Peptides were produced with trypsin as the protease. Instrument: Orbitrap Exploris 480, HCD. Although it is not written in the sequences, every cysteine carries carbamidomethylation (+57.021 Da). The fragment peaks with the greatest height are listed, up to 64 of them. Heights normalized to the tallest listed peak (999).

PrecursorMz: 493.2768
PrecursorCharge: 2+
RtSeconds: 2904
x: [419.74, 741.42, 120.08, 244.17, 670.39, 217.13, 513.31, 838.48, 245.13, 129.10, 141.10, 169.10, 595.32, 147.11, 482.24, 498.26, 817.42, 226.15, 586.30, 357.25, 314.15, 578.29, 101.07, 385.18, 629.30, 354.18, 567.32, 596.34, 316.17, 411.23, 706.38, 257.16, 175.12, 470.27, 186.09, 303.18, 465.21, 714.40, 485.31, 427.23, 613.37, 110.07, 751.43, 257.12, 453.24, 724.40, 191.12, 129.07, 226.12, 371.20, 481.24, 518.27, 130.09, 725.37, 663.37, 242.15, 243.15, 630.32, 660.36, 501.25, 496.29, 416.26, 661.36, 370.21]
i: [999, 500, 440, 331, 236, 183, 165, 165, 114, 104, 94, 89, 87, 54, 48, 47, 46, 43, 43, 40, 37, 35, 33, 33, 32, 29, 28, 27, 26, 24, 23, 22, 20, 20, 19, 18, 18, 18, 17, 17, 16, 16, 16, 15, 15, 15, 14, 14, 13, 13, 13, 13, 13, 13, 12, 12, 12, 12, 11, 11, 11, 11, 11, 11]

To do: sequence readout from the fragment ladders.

The precursor is at m/z 493.2768, its charge is 2+, and its neutral mass is 984.539 Da.

y series, read from the C-terminus, starting from water plus a proton (19.018):
y1 147.11: +128.09 = K
y2 244.17: +97.06 = P
y3 357.25: +113.08 = L/I
y4 485.31: +128.06 = Q
y5 613.37: +128.06 = Q
y6 670.39: +57.02 = G
y7 741.42: +71.03 = A
y8 838.48: +97.06 = P
Beyond the last y ion, up to the whole peptide (MH+): 147.07 = F

b ladder, starting at 1.007 for a proton, read from the N-terminus:
b2 245.13: +244.12 = a gap that may be F + P, or L/I + M (this step gives no order)
b3 316.17: +71.04 = A
b5 501.25: +185.08 = a gap that may be A + N, or G + Q (this step gives no order)
b6 629.30: +128.05 = Q
Whole peptide (MH+, less water) minus the last b ion: 338.24 = a gap, left open

The sequence assigned to this spectrum is FPAGQQLPK, and its computed mass is 984.539 Da. Telling L from I takes more than these masses.

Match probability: 99%
Ions assigned: 101.07 (imm(Q)), 120.08 (imm(F)), 129.07 (int(AG)), 129.10 (y1-18), 130.09 (y1-17), 141.10 (int(PA-28)), 147.11 (y1), 169.10 (int(PA)), 186.09 (int(GQ)), 217.13 (a2), 226.12 (int(PAG)), 226.15 (y2-18), 242.15 (int(QL)), 244.17 (y2), 245.13 (b2), 257.12 (int(QQ)), 314.15 (int(GQQ)), 316.17 (b3), 354.18 (int(PAGQ)), 357.25 (y3), 370.21 (int(QQL)), 385.18 (int(AGQQ)), 411.23 (y8-17(2+)), 419.74 (y8(2+)), 427.23 (int(GQQL)), 482.24 (int(PAGQQ)), 485.31 (y4), 501.25 (b5), 595.32 (int(PAGQQL)), 596.34 (y5-17), 613.37 (y5), 629.30 (b6), 670.39 (y6), 724.40 (y7-17), 741.42 (y7), 838.48 (y8)